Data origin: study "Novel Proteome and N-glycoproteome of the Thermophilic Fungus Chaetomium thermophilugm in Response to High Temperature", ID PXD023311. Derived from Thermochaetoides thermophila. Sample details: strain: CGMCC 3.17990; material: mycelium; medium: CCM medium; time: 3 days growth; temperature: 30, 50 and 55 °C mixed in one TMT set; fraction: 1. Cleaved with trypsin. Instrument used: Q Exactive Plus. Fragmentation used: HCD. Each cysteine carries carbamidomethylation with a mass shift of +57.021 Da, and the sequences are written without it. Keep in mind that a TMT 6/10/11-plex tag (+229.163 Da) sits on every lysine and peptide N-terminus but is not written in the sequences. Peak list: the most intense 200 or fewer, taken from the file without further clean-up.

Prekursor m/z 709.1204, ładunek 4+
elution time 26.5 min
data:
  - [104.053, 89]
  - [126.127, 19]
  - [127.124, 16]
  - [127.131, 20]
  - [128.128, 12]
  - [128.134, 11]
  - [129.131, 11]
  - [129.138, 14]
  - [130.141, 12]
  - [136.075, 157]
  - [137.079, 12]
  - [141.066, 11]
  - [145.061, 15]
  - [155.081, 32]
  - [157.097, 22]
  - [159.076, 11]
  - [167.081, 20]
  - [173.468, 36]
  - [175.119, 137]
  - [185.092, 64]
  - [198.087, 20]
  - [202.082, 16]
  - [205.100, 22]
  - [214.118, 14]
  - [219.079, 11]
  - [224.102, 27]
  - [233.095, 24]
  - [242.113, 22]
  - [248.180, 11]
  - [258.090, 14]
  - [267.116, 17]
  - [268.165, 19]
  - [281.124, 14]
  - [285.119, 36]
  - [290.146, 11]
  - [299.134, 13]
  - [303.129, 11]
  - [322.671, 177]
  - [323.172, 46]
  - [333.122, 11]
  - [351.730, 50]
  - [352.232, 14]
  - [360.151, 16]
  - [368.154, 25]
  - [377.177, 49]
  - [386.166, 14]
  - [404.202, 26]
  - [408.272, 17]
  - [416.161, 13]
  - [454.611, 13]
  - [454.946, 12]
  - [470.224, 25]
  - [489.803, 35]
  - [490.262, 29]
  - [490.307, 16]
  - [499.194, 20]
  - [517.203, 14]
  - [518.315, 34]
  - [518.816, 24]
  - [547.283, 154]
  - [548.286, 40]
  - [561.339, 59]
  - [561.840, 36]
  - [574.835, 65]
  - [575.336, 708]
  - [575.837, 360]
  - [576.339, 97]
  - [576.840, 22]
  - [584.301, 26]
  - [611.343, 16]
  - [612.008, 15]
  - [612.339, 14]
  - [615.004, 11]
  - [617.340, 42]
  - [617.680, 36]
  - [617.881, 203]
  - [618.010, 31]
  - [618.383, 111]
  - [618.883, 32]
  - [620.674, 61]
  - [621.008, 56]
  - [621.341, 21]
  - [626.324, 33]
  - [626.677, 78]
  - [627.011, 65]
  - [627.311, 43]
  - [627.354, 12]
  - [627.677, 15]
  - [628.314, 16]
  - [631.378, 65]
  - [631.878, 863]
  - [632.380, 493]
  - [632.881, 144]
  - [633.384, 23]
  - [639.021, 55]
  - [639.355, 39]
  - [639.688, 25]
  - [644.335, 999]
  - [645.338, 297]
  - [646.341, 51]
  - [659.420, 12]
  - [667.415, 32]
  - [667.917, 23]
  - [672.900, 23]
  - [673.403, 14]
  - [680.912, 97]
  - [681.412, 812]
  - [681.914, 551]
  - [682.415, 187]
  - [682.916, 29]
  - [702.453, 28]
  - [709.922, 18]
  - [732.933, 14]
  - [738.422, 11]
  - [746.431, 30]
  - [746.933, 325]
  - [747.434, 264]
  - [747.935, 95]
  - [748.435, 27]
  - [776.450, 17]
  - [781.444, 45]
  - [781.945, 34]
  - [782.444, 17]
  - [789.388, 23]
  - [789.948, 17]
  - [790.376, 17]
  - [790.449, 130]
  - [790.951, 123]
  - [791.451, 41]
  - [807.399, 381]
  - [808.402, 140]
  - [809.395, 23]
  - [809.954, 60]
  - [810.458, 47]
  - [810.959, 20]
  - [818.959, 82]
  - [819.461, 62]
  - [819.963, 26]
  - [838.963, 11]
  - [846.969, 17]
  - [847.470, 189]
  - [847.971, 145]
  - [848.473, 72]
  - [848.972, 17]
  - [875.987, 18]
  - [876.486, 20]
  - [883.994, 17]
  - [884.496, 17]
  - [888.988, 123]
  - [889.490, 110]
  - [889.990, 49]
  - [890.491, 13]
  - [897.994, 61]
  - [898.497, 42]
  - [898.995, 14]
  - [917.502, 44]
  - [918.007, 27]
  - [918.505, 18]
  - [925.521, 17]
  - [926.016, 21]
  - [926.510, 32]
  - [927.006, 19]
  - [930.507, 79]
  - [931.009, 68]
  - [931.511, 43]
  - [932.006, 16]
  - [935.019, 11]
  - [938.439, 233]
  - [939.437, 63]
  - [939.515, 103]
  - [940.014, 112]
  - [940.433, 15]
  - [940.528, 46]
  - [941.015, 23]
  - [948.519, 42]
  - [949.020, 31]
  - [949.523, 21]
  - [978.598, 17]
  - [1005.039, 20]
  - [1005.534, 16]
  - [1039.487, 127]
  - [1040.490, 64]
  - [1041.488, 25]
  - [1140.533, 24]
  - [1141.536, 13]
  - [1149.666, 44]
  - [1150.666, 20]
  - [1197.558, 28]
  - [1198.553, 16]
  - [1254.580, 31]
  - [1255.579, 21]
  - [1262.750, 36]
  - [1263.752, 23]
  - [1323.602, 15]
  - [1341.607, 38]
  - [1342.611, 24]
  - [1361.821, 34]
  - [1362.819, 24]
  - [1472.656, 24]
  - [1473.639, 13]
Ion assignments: 644.34 y6, 631.88 b7²⁺, 681.41 b8²⁺, 575.34 b6²⁺, 681.91 b8²⁺ 13C, 632.38 b7²⁺ 13C, 807.40 y7, 575.84 b6²⁺ 13C, 746.93 b9²⁺, 645.34 y6 13C, 747.43 b9²⁺ 13C, 938.44 y8, 847.47 b12²⁺, 682.42 b8²⁺ 13C2, 322.67 y6²⁺, 136.08 imm. Y, 547.28 y5, 847.97 b12²⁺ 13C, 632.88 b7²⁺ 13C2, 808.40 y7 13C, 175.12 y1, 790.45 b10²⁺, 1039.49 y9, 790.95 b10²⁺ 13C, 888.99 b13-H2O²⁺, 940.01 b14-H2O²⁺ 13C, 889.49 b13-H2O²⁺ 13C, 939.52 b14-H2O²⁺, 576.34 b6²⁺ 13C2, 747.94 b9²⁺ 13C2, 104.05 imm. M, 818.96 b11²⁺, 848.47 b12²⁺ 13C2, 1040.49 y9 13C, 939.44 y8 13C, 819.46 b11²⁺ 13C, 897.99 b13²⁺, 809.95 b11-H2O²⁺, 646.34 y6 13C2, 351.73 b2²⁺, 377.18 y3, 889.99 b13-H2O²⁺ 13C2, 810.46 b11-H2O²⁺ 13C, 323.17 y6²⁺ 13C, 781.44 b10-H2O²⁺, 1149.67 b6, 627.31 y6-NH3, 898.50 b13²⁺ 13C, 948.52 b14²⁺, 791.45 b10²⁺ 13C2, 548.29 y5 13C, 1341.61 y13, 1262.75 b7, 489.80 b4²⁺, 518.32 b5²⁺, 781.95 b10-H2O²⁺ 13C, 1361.82 b8, 626.32 y6-H2O, 155.08 internal-PG, 1254.58 y12, 949.02 b14²⁺ 13C, 490.26 y4, 682.92 b8²⁺ 13C3, 702.45 b2, 1197.56 y11, 748.44 b9²⁺ 13C3, 404.20 y7²⁺, 819.96 b11²⁺ 13C2, 1041.49 y9 13C2, 470.22 internal-PGLSD, 1342.61 y13 13C, 518.82 b5²⁺ 13C, 1362.82 b8 13C, 1472.66 y14, 233.10 internal-TM, 1140.53 y10, 1263.75 b7 13C, 633.38 b7²⁺ 13C3, 789.39 y7-H2O, 672.90 b8-NH3²⁺, 576.84 b6²⁺ 13C3, 205.10 internal-TM-CO, 1255.58 y12 13C, 949.52 b14²⁺ 13C2, 1005.04 b15-H2O²⁺, 810.96 b11-H2O²⁺ 13C2, 1150.67 b6 13C, 127.13 reporter ion, 126.13 reporter ion, 268.17 internal-PGL, 978.60 b4, 790.38 y7-NH3, 782.44 b10-H2O²⁺ 13C2, 408.27 b3²⁺, 848.97 b12²⁺ 13C3, 1198.55 y11 13C, 360.15 y3-NH3, 127.12 reporter ion, 490.31 b4²⁺ 13C, 628.31 y6-NH3 13C, 1005.53 b15-H2O²⁺ 13C, 202.08 internal-SGG, 1323.60 y13-H2O, 145.06 internal-SG, 940.43 y8 13C2, 899.00 b13²⁺ 13C2, 129.14 reporter ion, 352.23 b2²⁺ 13C, 673.40 b8-NH3²⁺ 13C, 1141.54 y10 13C, 890.49 b13-H2O²⁺ 13C3, 130.14 reporter ion, 137.08 imm. Y 13C, 128.13 reporter ion, 290.15 y2, 303.13 internal-SGGT, 333.12 internal-MSGG, 128.13 reporter ion, 141.07 internal-GT-H2O, 219.08 internal-MS, 129.13 reporter ion, 838.96 b12-NH3²⁺, 738.42 b9-NH3²⁺, 159.08 internal-GT
Proposed sequence: KDLYGNIVMSGGTTMYPGLSDR
Reliability: 99%
Modified residues: only the fixed ones | Elemental formula: C118[13C]8H203N29[15N]2O38S2 | Theoretical neutral mass: 2832.4556 Da | Intensity explained: 82% | Bond coverage: 20 of 21 | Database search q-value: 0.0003 | Protein match: Actin (CTHT_0062070, G0SE15) | Location: 291-312 | Stretches of unproven order: K1-D2